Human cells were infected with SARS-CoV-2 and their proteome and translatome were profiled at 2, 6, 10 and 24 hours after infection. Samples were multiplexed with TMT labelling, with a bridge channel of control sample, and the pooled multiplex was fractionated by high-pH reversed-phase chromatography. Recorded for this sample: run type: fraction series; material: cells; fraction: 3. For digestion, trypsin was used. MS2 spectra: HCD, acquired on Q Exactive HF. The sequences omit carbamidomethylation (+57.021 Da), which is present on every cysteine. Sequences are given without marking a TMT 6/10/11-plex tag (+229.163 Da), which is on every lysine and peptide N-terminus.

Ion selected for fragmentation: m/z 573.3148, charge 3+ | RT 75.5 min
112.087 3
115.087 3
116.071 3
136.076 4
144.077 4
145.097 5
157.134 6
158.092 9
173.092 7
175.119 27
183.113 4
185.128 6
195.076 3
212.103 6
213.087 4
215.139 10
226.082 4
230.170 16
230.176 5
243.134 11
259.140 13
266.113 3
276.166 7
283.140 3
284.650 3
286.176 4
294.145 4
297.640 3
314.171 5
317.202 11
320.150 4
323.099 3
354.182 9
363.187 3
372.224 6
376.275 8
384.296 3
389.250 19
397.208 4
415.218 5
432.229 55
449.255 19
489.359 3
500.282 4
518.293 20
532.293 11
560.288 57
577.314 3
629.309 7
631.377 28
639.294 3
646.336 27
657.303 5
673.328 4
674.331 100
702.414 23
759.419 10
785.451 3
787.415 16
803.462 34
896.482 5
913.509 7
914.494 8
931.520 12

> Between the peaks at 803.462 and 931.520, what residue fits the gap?
Here the gap is 128.058, a match for glutamine (Q) with its residue mass of 128.059.

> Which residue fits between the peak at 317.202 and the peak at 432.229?
They sit 115.027 apart, and that matches aspartate (D) (residue mass 115.027).

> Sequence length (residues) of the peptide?
13 residues.

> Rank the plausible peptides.
SDQNLQTALELTR
Confidence in the match: secure

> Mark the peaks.
m/z 112.087: imm R-NH3
m/z 145.097: TA-CO internal
m/z 157.134: AL-CO internal
m/z 158.092: y1-NH3
m/z 173.092: TA internal
m/z 175.119: y1
m/z 185.128: AL internal
m/z 215.139: LT internal
m/z 230.170: intact tag
m/z 243.134: LE internal
m/z 259.140: y2-NH3
m/z 276.166: y2
m/z 286.176: TAL internal
m/z 314.171: ALE internal
m/z 317.202: b1
m/z 372.224: y3-NH3
m/z 389.250: y3
m/z 415.218: TALE internal
m/z 432.229: b2
m/z 500.282: y4-H2O
m/z 518.293: y4
m/z 532.293: a3
m/z 560.288: b3
m/z 631.377: y5
m/z 646.336: a4
m/z 657.303: b4-NH3
m/z 674.331: b4
m/z 702.414: y6
m/z 759.419: a5
m/z 785.451: y7-H2O
m/z 787.415: b5
m/z 803.462: y7
m/z 913.509: y8-H2O
m/z 914.494: y8-NH3
m/z 931.520: y8

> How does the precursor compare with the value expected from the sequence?
That is an error of +1.0 ppm, since the calculated m/z is 573.3142.

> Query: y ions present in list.
y1, y2, y3, y4, y5, y6, y7 and y8.

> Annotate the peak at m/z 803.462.
At m/z 803.462 the ion is y7, which denotes the last 7 residues (TALELTR), charge 1+.

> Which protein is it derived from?
Importin-7 (IPO7, O95373), residues 490 to 502.